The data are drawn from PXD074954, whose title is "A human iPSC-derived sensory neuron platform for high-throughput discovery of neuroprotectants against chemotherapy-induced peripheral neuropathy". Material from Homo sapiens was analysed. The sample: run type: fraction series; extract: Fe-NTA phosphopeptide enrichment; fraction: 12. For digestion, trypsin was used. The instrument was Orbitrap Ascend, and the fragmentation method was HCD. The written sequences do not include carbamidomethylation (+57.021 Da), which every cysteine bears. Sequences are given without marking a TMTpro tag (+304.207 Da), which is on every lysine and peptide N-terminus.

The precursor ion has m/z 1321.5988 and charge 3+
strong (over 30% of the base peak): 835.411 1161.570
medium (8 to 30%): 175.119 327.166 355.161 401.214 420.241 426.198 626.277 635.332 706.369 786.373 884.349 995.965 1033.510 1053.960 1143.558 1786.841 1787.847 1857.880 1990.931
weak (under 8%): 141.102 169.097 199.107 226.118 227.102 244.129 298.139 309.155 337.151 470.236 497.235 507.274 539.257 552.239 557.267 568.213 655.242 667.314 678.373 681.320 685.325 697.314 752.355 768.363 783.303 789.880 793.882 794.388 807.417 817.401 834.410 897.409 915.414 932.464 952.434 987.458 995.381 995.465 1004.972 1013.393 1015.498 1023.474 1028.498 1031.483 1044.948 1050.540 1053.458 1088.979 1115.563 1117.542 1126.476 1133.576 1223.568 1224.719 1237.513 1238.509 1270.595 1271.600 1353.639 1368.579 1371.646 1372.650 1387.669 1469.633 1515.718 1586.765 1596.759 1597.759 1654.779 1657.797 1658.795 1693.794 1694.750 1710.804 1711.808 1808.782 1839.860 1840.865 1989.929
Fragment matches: 175.119 is y1, 401.214 is y3, 568.213 is y4, 655.242 is y5, 783.303 is y7, 884.349 is y8, 1013.393 is y9, 1126.476 is y10, 1368.579 is y12, 1469.633 is y13, 1694.750 is y15, 1808.782 is y17, 1053.458 is y20(2+), 1088.979 is y21(2+), 420.241 is b1, 507.274 is b2, 635.332 is b3, 706.369 is b4, 835.411 is b5, 932.464 is b6, 1033.510 is b7, 1161.570 is b8, 1387.669 is b10, 1515.718 is b11, 1586.765 is b12, 1657.797 is b13, 1786.841 is b14, 1857.880 is b15, 470.236 is y4-H3PO4, 557.267 is y5-H3PO4, 685.325 is y7-H3PO4, 786.373 is y8-H3PO4, 915.414 is y9-H3PO4, 995.381 is y9-H2O, 1028.498 is y10-H3PO4, 1237.513 is y11-NH3, 1270.595 is y12-H3PO4, 1371.646 is y13-H3PO4, 1596.759 is y15-H3PO4, 1710.804 is y17-H3PO4, 1044.948 is y20-NH3(2+), 817.401 is b5-H2O, 1015.498 is b7-H2O, 1143.558 is b8-H2O, 1839.860 is b15-H2O, 1840.865 is b15-NH3, 678.373 is a4, 807.417 is a5, 1133.576 is a8, 141.102 is int. AP-CO, 169.097 is int. AP, 199.107 is int. PT, 226.118 is int. QP, 227.102 is int. EP, 298.139 is int. AEP, 309.155 is int. PTQ-H2O, 327.166 is int. PTQ, 337.151 is int. QPE-H2O, 355.161 is int. QPE, 426.198 is int. QAEP, 497.235 is int. PEQAA, 626.277 is int. PEQAAE, 681.320 is int. PTQPEQ, 1238.509 is y11-NH3+i, 1271.600 is y12-H3PO4+i, 1372.650 is y13-H3PO4+i, 1597.759 is y15-H3PO4+i, 1658.795 is b13+i, 1711.808 is y17-H3PO4+i, 1787.847 is b14+i
Sequences that fit:
#1 DSQAEPTQPEQAAEAPAEGGPQTNQLETGASS[Phospho]PER (99%)
Formula: C153[13C]7H254N45[15N]2O68P
Explained intensity: 81%
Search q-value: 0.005
Taxon: Homo sapiens
Observed mass: 3961.775 Da